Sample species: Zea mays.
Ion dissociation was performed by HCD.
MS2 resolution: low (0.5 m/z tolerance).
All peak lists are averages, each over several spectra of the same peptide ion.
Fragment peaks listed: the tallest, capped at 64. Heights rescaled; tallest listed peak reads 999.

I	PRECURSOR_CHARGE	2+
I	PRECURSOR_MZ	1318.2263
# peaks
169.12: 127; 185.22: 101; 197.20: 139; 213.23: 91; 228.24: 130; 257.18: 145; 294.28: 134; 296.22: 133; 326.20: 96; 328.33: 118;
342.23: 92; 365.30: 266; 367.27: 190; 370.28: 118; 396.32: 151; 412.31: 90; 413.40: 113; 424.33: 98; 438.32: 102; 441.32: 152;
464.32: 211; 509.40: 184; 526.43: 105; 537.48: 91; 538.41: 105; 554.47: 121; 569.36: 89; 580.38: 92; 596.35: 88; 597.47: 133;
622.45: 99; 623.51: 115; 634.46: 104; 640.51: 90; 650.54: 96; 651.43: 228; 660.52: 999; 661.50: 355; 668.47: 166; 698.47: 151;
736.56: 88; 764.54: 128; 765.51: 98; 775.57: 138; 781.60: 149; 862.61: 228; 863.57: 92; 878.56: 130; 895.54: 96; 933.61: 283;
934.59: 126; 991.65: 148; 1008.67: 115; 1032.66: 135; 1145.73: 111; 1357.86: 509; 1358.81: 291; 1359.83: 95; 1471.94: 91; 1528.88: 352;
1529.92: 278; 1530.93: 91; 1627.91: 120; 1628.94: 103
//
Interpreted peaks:
ion	m/z
y2 +FK	294.28
y3 +A	365.30
y4 +V	464.32
y6 +PV	660.52
y7 +D	775.57
y8 +S	862.61
y9 +A	933.61
y10 +V	1032.66
y11 +L	1145.73
y13 +PD	1357.86
y14 +N	1471.94
y14++	736.56
y15 +G	1528.88
y16 +V	1627.91
b2 +LA	185.22
b4 +GQ	370.28
b5 +A	441.32
b6 +L	554.47
b7 +N	668.47
b8 +L	781.60
b9 +N	895.54
b10 +L	1008.67
b5-NH3	424.33
b6-NH3	537.48
b7-H2O	650.54
b7-NH3	651.43
b8-NH3	764.54
b9-NH3	878.56
b10-NH3	991.65
a4	342.23
a5	413.40
a6	526.43
a7	640.51
y6 isotope	661.50
y8 isotope	863.57
y9 isotope	934.59
y15 isotope	1529.92
y16 isotope	1628.94
Putative IDs:
- LAGQALNLNLVGNPDLVASDPVVAFK, probability 0.99
PTMs: none; Chemical formula: C119H195N31O36; Calculated mass: 2634.4381 Da; Explained intensity: 68%; Bonds covered: 20 of 25; Order taken from the database: L1-A2, G3-Q4, P14-D15, P21-V22, F25-K26